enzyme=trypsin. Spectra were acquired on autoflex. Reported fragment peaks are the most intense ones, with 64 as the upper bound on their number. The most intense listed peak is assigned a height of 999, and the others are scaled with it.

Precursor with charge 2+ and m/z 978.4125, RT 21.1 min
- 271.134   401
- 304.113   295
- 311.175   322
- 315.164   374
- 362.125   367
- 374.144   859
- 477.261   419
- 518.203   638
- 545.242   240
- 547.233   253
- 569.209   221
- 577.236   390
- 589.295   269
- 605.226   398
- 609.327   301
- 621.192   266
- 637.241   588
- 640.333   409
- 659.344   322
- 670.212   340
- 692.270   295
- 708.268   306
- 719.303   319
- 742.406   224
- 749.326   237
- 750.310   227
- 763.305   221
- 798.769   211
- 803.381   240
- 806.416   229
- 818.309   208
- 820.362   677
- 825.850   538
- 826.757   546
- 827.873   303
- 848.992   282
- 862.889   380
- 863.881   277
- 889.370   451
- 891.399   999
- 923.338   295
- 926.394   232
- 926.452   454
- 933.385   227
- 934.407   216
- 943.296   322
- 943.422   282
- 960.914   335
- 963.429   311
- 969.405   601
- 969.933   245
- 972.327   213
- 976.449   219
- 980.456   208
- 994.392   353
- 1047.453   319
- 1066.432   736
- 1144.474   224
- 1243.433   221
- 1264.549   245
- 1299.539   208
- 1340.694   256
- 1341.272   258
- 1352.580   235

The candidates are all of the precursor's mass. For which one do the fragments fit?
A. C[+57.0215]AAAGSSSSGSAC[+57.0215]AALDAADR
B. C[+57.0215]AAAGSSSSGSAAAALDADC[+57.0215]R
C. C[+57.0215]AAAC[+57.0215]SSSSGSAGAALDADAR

Option B.

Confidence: near certain
Fragment annotation: y(6) 749.326, y(7) 820.362, y(8) 891.399, y(13) 1264.549, y(19)²⁺ 862.889, b(4) 374.144, b(6) 518.203, b(7) 605.226, b(8) 692.270, b(11) 923.338, b(12) 994.392, b(10)-H2O 818.309, a(7) 577.236, parent-H2O²⁺ 969.405